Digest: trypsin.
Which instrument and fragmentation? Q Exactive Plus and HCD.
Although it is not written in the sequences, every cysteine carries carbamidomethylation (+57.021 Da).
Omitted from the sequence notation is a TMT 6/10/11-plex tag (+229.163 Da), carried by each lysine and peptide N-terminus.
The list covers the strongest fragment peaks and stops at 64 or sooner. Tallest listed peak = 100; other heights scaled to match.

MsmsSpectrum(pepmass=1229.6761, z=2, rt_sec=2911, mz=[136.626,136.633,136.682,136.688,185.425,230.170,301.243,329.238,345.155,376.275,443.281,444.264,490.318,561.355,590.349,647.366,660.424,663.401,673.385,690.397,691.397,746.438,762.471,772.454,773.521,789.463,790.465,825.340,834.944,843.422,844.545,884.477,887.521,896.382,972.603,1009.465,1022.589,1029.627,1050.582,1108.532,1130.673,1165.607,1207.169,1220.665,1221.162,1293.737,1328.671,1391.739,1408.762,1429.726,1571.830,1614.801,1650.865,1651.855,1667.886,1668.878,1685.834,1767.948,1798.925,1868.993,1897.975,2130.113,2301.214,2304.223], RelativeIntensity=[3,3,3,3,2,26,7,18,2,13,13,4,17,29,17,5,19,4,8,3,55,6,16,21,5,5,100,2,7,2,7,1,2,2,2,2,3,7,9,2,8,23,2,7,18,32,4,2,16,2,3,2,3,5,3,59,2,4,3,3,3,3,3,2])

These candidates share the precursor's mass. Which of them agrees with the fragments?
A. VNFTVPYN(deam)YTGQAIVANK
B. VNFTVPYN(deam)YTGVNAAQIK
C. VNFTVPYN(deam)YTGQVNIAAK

Option A. Matched b and y ions stand at 32 for A, 24 for B and 26 for C.

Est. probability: 99%
What each peak is: 376.275 (y1+), 490.318 (y2+), 561.355 (y3+), 660.424 (y4+), 844.545 (y6+), 972.603 (y7+), 1029.627 (y8+), 1130.673 (y9+), 1293.737 (y10+), 647.366 (y10++), 1408.762 (y11+), 1571.830 (y12+), 1668.878 (y13+), 834.944 (y13++), 1767.948 (y14+), 884.477 (y14++), 1868.993 (y15+), 2130.113 (y17+), 329.238 (b1+), 443.281 (b2+), 590.349 (b3+), 691.397 (b4+), 790.465 (b5+), 887.521 (b6+), 1050.582 (b7+), 1165.607 (b8+), 1328.671 (b9+), 1429.726 (b10+), 1614.801 (b12+), 1685.834 (b13+), 1798.925 (b14+), 1897.975 (b15+), 1391.739 (y11-NH3+), 1650.865 (y13-H2O+), 1651.855 (y13-NH3+), 673.385 (b4-H2O+), 772.454 (b5-H2O+), 301.243 (a1+), 663.401 (a4+), 762.471 (a5+), 1022.589 (a7+), 1220.665 (precursor-H2O++), 1221.162 (precursor-NH3++), 230.170 (tag ion)